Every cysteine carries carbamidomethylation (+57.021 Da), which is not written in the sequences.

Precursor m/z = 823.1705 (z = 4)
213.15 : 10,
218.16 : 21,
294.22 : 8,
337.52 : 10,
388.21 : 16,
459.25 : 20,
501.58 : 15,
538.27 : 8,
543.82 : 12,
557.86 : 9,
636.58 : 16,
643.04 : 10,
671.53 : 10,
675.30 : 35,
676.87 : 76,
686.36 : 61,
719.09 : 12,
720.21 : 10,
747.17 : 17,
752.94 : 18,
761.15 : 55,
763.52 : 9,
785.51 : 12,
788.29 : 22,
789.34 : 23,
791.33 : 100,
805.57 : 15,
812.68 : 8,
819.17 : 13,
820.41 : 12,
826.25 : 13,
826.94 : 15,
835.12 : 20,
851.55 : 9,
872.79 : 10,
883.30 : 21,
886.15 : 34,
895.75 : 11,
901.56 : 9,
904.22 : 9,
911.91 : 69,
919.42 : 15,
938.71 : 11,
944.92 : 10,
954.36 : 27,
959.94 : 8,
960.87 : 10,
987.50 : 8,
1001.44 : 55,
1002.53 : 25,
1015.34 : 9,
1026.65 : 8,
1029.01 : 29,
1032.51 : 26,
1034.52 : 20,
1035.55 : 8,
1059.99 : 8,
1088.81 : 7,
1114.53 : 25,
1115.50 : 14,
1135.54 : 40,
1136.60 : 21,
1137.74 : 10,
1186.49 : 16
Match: IVADRDTDDILGVHMIGPHVTDMISEAGLAK
Est. probability: 0.99
PTMs: none
Chemical formula: C141H233N39O47S2
Precursor error: +1.4 ppm
Explained intensity: 60%
Cleavages seen: 20 of 30
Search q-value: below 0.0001
Source protein: Dihydrolipoyl dehydrogenase (bfmBC, P54533)
Protein positions: 407-437
Organism: Bacillus subtilis
Observed mass: 3288.653 Da
Stretches of unproven order: I1-V2, A3-D9, S25-E26, G28-L29, A30-K31
Marked peaks:
ion	m/z
b22^3+	791.33
b17^2+	911.91
y13^2+ or b19^3+	686.36
b9	1001.44
b14^2+	761.15
y11	1135.54
y7	675.30
b19^2+	1029.01
y20^2+	1032.51
b9 isotope	1002.53
b10	1114.53
y8	788.29
y2	218.16
y11 isotope	1136.60
y5	459.25
y10	1034.52
y18^3+	636.58
y4	388.21
y9	919.42
b10 isotope	1115.50
b15^2+	826.25
b12^2+	643.04
b2	213.15
b10^2+	557.86
y9-H2O or b25^3+	901.56
y15^2+	763.52
y10 isotope	1035.55
b18^2+	959.94
b5-NH3	538.27
y29^3+	1026.65
y21^2+	1088.81

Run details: organism=Bacillus subtilis subsp. subtilis NCIB 3610 = ATCC 6051 = DSM 10. Recorded for this sample: strain: NCIB 3610; material: pellicle biofilm cells; time: 32 h. Proteins were cut into peptides with trypsin. Fragmented by HCD. Fragment tolerance: 0.5 m/z.